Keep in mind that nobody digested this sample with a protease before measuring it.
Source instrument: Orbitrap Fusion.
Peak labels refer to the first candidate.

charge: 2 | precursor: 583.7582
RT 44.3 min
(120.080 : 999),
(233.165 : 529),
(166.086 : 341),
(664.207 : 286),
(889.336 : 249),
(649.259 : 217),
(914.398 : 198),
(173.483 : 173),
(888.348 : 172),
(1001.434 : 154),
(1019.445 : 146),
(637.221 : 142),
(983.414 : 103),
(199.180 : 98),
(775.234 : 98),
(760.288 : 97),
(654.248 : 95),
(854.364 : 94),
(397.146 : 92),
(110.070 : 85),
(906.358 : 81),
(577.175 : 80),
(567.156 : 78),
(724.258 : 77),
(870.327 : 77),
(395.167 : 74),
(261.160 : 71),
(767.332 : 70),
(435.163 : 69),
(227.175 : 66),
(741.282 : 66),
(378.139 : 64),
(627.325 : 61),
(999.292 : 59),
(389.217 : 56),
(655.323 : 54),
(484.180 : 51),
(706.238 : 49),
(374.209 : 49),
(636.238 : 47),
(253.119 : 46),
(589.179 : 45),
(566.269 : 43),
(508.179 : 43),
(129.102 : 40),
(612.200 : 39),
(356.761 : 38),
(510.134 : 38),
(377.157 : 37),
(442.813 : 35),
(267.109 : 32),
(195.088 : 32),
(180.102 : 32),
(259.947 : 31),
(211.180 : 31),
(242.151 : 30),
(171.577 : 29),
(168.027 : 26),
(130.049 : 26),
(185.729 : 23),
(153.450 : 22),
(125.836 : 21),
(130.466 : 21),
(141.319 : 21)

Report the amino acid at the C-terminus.
That is phenylalanine (F).

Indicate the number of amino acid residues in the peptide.
Peptide length = 10 residues.

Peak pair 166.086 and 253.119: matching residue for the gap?
Gap 87.033: serine (S), residue mass 87.032.

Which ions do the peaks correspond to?
H immonium (110.070) | F immonium (120.080) | y1 (166.086) | internal-HG (195.088) | a2 (233.165) | internal-LQ (242.151) | y2 (253.119) | b2 (261.160) | internal-EH (267.109) | internal-QEH-H2O (377.157) | b3 (389.217) | internal-QEH (395.167) | internal-HGSD (397.146) | a5 (627.325) | y6 (649.259) | b5 (655.323) | y7-H2O (760.288) | y8-H2O (888.348) | y8-NH3 (889.336) | y8 (906.358) | b8 (914.398) | b9-H2O (983.414) | b9 (1001.434) | y9 (1019.445)

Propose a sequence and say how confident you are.
FLQEHGSDSF (99%)

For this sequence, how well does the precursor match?
From the calculated m/z, 583.7593, an error of -1.8 ppm follows.